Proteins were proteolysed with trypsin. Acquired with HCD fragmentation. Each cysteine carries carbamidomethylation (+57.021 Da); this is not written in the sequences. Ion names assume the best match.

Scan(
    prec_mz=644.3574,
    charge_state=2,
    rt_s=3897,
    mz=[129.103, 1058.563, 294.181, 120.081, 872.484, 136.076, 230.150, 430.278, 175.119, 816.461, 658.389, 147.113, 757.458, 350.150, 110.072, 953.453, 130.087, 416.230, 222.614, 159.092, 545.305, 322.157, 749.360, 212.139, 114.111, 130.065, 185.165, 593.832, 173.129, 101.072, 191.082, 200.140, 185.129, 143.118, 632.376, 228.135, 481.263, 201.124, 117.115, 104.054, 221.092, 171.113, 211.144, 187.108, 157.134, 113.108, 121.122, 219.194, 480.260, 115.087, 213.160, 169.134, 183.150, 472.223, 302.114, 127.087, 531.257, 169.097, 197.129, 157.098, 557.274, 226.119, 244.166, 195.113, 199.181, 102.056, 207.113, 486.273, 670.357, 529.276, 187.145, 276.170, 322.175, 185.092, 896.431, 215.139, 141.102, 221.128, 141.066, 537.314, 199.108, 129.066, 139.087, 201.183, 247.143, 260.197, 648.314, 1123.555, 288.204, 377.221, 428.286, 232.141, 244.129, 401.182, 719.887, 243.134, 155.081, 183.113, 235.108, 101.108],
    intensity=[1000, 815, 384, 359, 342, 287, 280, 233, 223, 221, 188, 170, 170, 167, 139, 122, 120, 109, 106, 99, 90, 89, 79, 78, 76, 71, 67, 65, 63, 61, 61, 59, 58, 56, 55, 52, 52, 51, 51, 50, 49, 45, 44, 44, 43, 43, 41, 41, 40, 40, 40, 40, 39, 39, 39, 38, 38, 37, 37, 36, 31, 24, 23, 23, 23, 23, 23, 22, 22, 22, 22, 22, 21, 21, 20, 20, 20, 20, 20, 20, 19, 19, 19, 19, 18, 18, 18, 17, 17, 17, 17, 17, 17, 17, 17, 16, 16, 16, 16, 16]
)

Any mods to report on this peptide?
None to report.

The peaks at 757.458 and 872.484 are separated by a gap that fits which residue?
Delta = 115.026; match: aspartate (D) (residue mass 115.027).

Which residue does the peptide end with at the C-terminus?
Arginine, written R.

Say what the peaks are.
175.119	y(1)
430.278	y(4)
545.305	y(5)
658.389	y(6)
757.458	y(7)
872.484	y(8)
1058.563	y(9)
593.832	y(10) 2+
230.150	b(2)
416.230	b(3)
531.257	b(4)
212.139	b(2)-H2O
401.182	internal-WDV
529.276	internal-KWDV
101.108	imm. K
159.092	imm. W

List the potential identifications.
TKWDVLDGVVR
Reliability: 0.99
Other possibilities: -

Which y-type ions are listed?
y1, y4, y5, y6, y7, y8, y9 and y10.